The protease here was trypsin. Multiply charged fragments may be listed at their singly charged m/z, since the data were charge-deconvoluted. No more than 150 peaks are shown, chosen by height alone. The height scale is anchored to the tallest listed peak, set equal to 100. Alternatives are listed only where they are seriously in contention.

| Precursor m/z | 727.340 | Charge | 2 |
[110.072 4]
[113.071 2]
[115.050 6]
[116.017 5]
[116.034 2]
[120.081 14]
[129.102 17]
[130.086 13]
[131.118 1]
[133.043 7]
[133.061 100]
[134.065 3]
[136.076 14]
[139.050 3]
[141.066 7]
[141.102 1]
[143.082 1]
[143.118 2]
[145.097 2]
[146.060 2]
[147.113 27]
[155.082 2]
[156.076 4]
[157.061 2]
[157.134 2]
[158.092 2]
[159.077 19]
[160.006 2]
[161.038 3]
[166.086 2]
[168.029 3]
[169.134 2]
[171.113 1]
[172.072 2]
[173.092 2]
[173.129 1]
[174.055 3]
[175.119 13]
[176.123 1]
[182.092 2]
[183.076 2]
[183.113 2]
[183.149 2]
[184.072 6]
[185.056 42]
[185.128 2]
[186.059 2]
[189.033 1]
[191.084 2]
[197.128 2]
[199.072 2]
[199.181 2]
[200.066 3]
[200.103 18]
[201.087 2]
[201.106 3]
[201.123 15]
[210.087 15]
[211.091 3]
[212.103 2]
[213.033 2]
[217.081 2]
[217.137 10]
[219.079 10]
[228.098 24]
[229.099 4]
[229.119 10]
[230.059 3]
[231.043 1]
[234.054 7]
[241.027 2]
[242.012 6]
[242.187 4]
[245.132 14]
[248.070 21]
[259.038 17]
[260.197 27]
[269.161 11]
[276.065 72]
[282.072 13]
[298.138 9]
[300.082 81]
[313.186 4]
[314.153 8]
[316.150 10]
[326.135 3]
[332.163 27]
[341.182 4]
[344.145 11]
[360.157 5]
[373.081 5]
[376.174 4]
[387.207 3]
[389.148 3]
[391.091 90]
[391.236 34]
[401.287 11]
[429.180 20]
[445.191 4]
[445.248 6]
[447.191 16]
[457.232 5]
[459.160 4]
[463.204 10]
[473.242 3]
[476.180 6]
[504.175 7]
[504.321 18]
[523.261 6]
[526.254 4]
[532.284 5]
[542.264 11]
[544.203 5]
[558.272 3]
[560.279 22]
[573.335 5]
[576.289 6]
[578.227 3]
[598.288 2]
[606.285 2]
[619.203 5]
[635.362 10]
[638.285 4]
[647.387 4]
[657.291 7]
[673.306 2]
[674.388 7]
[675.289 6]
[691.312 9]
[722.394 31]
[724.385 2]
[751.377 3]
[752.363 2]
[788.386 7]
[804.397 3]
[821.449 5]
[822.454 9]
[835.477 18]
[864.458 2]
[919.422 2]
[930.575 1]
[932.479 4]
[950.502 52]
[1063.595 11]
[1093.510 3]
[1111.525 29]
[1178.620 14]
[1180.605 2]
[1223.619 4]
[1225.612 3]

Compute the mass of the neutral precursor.
Take the m/z, subtract 1.00728, multiply what remains by 2, and you get 1452.665 Da.

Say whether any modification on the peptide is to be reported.
Yes, record carbamidomethylation on C2.

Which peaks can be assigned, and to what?
- 129.102: y1-H2O
- 130.086: y1-NH3
- 133.043: C(cam) immonium
- 147.113: y1
- 242.187: y2-H2O
- 248.070: a2
- 260.197: y2
- 276.065: b2
- 298.138: int DIS-H2O
- 314.153: int ISM-H2O
- 316.150: int DIS
- 332.163: int ISM
- 344.145: int DID
- 373.081: b3-H2O
- 376.174: int MLM
- 389.148: int C(+57.02)DI
- 391.091: b3
- 391.236: y3
- 445.248: int ISML
- 447.191: int DISM
- 457.232: int DIDI
- 463.204: int SMLM
- 476.180: a4
- 504.175: b4
- 504.321: y4
- 619.203: b5
- 635.362: y5
- 722.394: y6
- 835.477: y7
- 950.502: y8
- 1063.595: y9
- 1178.620: y10

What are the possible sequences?
DC(+57.02)DIDISMLMLK
Posterior probability: 99%

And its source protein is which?
RNA helicase (LOC118271966, A0A9R0DND3, Spodoptera frugiperda), residues 375 to 386; the same sequence is also encoded elsewhere (other genes: 1).

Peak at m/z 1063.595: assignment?
Peak m/z 1063.595 -> y9: the last 9 residues (IDISMLMLK), charge 1+.

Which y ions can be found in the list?
y1, y2, y3, y4, y5, y6, y7, y8, y9 and y10.

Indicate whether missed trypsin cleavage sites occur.
It has none.